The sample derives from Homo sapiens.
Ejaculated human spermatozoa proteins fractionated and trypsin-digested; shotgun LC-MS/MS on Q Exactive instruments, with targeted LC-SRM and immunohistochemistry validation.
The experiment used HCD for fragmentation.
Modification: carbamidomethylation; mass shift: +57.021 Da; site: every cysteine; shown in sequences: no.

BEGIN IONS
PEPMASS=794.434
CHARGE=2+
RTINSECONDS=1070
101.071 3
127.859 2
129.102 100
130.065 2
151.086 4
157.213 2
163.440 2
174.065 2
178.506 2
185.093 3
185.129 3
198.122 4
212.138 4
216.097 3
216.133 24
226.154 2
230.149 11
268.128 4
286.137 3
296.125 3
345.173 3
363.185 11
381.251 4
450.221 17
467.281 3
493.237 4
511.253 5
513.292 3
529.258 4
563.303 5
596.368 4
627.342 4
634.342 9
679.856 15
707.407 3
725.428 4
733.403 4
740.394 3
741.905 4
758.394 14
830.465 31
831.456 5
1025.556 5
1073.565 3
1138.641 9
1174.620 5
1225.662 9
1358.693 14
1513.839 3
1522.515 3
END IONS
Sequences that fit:
1) KTPSTGSVPVALSKES - 99%
Theoretical neutral mass: 1586.8516 Da
Matched intensity: 56%
Source protein: Transmembrane protein 190 (TMEM190, Q8WZ59)
Species: Homo sapiens
Measured neutral mass: 1586.853 Da
Residues whose order the peaks leave open: K1-T2, P3-S4, G6-V8, K14-E15
What each peak is: 363.185 = y3; 450.221 = y4; 563.303 = y5; 634.342 = y6; 733.403 = y7; 830.465 = y8; 1073.565 = y11; 1174.620 = y12; 1358.693 = y14; 679.856 = y14^2+; 230.149 = b2; 758.394 = b8; 1025.556 = b11; 513.292 = b11^2+; 1138.641 = b12; 1225.662 = b13; 741.905 = b15^2+; 345.173 = y3-H2O; 212.138 = b2-H2O; 740.394 = b8-H2O; 185.129 = internal-AL; 198.122 = internal-SK-H2O; 216.133 = internal-SK; 268.128 = internal-TPS-H2O; 286.137 = internal-TPS; 529.258 = internal-PSTGSV